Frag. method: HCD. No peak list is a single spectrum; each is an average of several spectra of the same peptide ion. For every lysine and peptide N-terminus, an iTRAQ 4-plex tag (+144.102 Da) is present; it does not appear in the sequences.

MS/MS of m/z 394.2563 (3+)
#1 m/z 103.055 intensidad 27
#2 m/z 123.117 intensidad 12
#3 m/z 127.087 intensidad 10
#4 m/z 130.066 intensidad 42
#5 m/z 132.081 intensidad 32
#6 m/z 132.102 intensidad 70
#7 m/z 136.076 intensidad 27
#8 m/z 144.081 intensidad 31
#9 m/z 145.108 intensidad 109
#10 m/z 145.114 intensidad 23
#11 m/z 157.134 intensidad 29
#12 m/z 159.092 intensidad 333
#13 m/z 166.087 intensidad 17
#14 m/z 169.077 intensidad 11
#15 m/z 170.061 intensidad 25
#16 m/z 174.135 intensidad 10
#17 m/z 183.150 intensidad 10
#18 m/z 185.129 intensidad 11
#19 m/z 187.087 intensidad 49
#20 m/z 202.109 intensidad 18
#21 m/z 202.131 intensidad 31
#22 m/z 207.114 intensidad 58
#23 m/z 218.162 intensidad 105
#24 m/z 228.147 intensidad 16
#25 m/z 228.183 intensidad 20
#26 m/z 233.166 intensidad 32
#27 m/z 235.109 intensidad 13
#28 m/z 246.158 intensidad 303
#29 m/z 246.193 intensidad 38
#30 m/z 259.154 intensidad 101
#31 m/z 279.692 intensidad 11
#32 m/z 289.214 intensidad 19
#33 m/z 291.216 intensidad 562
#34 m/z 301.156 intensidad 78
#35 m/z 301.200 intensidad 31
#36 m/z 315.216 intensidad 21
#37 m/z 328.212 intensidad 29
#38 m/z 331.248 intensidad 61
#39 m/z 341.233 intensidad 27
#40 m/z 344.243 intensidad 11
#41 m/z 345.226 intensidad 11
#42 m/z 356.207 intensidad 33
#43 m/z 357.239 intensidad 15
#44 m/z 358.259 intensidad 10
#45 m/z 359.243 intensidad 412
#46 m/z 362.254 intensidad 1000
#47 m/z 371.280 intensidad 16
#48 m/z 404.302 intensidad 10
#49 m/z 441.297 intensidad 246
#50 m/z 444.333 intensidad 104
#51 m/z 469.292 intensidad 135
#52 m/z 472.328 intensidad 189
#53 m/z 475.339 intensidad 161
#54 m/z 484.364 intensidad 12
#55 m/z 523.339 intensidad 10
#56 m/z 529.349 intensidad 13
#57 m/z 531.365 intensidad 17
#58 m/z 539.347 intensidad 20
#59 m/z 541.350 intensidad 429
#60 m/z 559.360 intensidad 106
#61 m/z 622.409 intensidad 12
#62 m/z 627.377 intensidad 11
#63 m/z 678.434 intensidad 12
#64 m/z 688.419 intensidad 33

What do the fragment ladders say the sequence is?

The precursor appears at m/z 394.2563 with charge 3+; its neutral mass is 1179.747 Da.

Take water plus a proton (19.018) as the start and read the y series from the C-terminus:
y1 291.216: +272.198 = K(+144.10)
y2 362.254: +71.038 = A
y3 475.339: +113.085 = L/I
y4 622.409: +147.070 = F
Step from the last y ion to MH+: 558.35 = a gap, left open

b series read N-terminus first; origin at a proton (1.007):
b1 246.158: +245.151 = T with the terminal +144.10
b2 359.243: +113.085 = L/I
b3 472.328: +113.085 = L/I
b4 559.360: +87.032 = S

The spectrum matches TLISFLAK, whose calculated mass is 1179.747 Da. Caveat: nothing in these steps tells L from I.

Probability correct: 99%
Assignments: cleaved tag 145.11; internal-LA-CO 157.13; internal-LA 185.13; internal-SF-CO 207.11; a1 218.16; internal-SF 235.11; b1 246.16; y1 291.22; a2 331.25; b2-H2O 341.23; y2-H2O 344.24; y2-NH3 345.23; b2 359.24; y2 362.25; a3 444.33; b3 472.33; y3 475.34; a4 531.37; b4-H2O 541.35; b4 559.36; y4 622.41; b5-H2O 688.42